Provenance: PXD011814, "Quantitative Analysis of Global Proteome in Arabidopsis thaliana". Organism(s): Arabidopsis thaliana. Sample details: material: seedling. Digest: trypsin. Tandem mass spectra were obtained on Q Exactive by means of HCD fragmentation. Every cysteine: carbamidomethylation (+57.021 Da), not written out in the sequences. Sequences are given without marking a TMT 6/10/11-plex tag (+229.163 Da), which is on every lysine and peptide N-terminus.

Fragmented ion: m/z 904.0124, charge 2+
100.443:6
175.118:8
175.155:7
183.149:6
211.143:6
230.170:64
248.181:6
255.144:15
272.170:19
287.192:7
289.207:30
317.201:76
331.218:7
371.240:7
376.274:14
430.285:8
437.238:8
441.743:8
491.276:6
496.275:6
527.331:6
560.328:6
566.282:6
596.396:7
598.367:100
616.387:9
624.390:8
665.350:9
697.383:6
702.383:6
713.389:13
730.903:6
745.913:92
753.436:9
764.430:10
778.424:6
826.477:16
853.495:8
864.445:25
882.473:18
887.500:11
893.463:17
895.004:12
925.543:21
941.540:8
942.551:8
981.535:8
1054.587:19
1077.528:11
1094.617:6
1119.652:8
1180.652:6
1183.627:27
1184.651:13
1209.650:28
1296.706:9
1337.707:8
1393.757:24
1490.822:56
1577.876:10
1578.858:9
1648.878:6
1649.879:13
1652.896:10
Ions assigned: 175.118 (y1) | 272.170 (y2) | 371.240 (y3) | 527.331 (y5) | 598.367 (y6) | 713.389 (y7) | 826.477 (y8) | 925.543 (y9) | 1054.587 (y10) | 1183.627 (y11) | 1296.706 (y12) | 1393.757 (y13) | 697.383 (y13^2+) | 1490.822 (y14) | 745.913 (y14^2+) | 317.201 (b1) | 624.390 (b4) | 753.436 (b5) | 882.473 (b6) | 981.535 (b7) | 1094.617 (b8) | 1209.650 (b9) | 1337.707 (b11) | 255.144 (y2-NH3) | 289.207 (a1) | 596.396 (a4) | 895.004 (precursor-H2O^2+) | 183.149 (internal PI-CO) | 211.143 (internal PI) | 437.238 (internal PPIE) | 566.282 (internal PPIEE) | 665.350 (internal PPIEEV) | 230.170 (whole tag)
Matches:
  SPPIEEVIDAGVVPR: 99%
Mass error: +0.7 ppm | Intensity explained: 73% | Bond coverage: 14 of 14 | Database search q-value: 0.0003 | Residues whose order the peaks leave open: none